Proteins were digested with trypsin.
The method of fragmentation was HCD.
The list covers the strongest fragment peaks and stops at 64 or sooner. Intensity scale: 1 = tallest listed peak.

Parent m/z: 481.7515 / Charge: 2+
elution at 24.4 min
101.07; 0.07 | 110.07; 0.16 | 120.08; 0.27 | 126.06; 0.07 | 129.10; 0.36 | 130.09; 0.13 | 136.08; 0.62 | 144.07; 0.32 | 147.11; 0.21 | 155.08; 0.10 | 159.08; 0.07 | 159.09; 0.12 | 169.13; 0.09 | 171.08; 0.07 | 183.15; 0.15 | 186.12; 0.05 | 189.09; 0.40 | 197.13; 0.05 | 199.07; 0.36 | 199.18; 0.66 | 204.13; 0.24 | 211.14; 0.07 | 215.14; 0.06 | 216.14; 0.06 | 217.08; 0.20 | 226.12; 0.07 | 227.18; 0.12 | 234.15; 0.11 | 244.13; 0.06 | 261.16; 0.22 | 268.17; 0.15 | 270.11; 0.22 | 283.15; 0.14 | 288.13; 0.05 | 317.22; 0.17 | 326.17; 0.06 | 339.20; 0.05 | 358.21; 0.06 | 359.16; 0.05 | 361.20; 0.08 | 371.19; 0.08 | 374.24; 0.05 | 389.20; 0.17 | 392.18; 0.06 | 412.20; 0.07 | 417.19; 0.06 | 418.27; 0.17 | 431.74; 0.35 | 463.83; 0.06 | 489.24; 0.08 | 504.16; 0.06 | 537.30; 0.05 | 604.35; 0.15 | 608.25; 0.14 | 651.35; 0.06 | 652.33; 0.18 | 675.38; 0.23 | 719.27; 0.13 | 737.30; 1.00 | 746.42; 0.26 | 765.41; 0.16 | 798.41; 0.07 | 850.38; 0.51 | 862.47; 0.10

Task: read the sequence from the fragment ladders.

With m/z 481.7515 and charge 2+, the precursor has a neutral mass of 961.488 Da.

y ladder as read from the C-terminus, with water plus a proton (19.018) as the base:
y1 147.11: +128.09 = K
y2 204.13: +57.02 = G
y3 317.22: +113.09 = L/I
y4 418.27: +101.05 = T
y5 604.35: +186.08 = W
y6 675.38: +71.03 = A
y7 746.42: +71.04 = A
Last y -> MH+ (whole peptide): 216.08 = perhaps D + T, or E + S (order unknown)

The steps fix [gap 216.08]AAWTLGK, where a mass stands for residues that they leave open. L is written for L/I.

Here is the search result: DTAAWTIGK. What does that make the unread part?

- DT: calculated 216.075, observed 216.08
The whole peptide comes to 961.487 Da, against 961.488 measured.

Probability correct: 99%
Assignments: y1 147.11 | y2 204.13 | y3 317.22 | y4 418.27 | y5 604.35 | y6 675.38 | y7 746.42 | b2 217.08 | y1-H2O 129.10 | y1-NH3 130.09 | y2-H2O 186.12 | b2-H2O 199.07 | b3-H2O 270.11 | a2 189.09 | int. TAA-H2O 226.12 | int. TAA 244.13 | Imm-W 159.09